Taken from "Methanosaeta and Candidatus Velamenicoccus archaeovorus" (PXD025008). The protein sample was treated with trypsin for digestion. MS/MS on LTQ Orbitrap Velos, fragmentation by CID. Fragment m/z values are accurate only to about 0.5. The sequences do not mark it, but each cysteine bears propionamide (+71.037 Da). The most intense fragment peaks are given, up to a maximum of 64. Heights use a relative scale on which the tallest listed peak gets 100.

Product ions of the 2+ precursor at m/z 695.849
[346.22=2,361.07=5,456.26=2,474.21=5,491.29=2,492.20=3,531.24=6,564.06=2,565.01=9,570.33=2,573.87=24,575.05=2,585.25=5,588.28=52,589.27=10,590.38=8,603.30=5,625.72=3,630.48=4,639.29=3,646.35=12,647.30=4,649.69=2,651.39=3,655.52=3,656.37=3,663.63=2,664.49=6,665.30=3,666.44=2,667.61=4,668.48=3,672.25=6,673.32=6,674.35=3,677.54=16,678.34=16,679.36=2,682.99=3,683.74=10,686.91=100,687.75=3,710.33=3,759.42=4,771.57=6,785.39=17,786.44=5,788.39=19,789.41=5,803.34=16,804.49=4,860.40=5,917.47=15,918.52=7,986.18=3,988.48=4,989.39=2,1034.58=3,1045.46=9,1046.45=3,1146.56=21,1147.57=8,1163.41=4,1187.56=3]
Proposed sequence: IMTGAESLPGTEGK, probability 0.99
Matched intensity: 68%
Bonds covered: 9 of 13
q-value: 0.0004
Peak labels:
491.29 → y5
588.28 → y6
788.39 → y8
917.47 → y9
988.48 → y10
1045.46 → y11
1146.56 → y12
573.87 → y12^2
639.29 → y13^2
346.22 → b3
603.30 → b6
803.34 → b8
1187.56 → b12
570.33 → y6-H2O
565.01 → y12-H2O^2
456.26 → b5-H2O
585.25 → b6-H2O
672.25 → b7-H2O
785.39 → b8-H2O
686.91 → precursor-H2O^2
589.27 → y6 isotope
786.44 → b8-H2O isotope
789.41 → y8 isotope
804.49 → b8 isotope
918.52 → y9 isotope
989.39 → y10 isotope
1046.45 → y11 isotope
1147.57 → y12 isotope